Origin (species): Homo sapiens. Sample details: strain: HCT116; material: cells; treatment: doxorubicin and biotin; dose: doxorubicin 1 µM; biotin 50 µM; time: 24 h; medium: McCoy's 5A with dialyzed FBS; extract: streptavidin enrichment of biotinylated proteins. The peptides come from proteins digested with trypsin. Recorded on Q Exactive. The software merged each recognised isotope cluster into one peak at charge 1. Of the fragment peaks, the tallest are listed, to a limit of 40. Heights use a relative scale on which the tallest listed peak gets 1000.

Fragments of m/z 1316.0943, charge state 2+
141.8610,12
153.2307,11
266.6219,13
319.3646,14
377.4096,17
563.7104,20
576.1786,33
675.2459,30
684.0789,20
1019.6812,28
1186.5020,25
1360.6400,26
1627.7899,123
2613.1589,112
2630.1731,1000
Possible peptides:
1. DSEEDVVETPAVSHDEHTHQEIK, probability 60%
Precursor neutral mass: 2630.174 Da
Fragment annotation: 1627.7899 (y14), 576.1786 (b5), 675.2459 (b6), 1360.6400 (y11), 1186.5020 (b21^2)